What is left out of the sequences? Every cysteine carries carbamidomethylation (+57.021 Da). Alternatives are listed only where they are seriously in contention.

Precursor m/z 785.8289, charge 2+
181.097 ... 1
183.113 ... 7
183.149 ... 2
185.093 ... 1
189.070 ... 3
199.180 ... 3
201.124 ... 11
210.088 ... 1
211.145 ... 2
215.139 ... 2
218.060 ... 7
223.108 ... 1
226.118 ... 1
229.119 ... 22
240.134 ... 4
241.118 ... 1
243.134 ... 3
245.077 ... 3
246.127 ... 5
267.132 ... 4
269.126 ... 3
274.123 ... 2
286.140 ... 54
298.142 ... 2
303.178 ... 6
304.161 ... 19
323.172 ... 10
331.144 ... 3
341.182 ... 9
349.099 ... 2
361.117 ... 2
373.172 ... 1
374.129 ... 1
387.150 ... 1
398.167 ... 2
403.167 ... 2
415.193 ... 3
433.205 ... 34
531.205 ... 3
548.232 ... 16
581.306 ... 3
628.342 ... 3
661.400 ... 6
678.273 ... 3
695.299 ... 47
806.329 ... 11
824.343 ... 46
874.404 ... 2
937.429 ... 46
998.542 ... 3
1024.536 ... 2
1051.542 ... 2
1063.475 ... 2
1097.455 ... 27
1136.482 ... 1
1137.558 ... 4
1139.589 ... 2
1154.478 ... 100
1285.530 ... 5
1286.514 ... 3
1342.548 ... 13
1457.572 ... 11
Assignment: LDGMGCLEFDEER - 99%
Molecular formula: C64H99N17O25S2 | Calculated monoisotopic mass: 1569.6439 Da | Bonds covered: 11 of 12 | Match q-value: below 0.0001
Fragment ions:
1154.478  y9
286.140  b3
695.299  y5
824.343  y6
937.429  y7
433.205  y3
1097.455  y8
229.119  b2
304.161  y2
548.232  y4
1342.548  y11
806.329  y6-H2O
201.124  a2
1457.572  y12
218.060  GC internal
246.127  CL-CO internal
1285.530  y10
415.193  y3-H2O
189.070  GM internal
678.273  y5-NH3
331.144  GCL internal
531.205  y4-NH3
245.077  DE internal
243.134  LE internal
274.123  CL internal
361.117  DGMG internal
403.167  CLE internal
215.139  LE-CO internal
349.099  MGC internal

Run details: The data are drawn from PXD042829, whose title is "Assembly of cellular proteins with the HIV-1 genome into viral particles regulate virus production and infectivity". Sample: Homo sapiens. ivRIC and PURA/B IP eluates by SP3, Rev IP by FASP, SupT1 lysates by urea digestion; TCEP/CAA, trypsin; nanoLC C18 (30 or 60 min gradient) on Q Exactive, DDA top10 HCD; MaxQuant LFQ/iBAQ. Sample details: strain: SupT1; material: whole-cell lysate; dataset: whole-cell proteome. Proteolytic enzyme: trypsin. The data come from Q Exactive. These are deconvoluted peaks, so an ion of higher charge, the precursor included, can appear at its 1+ m/z.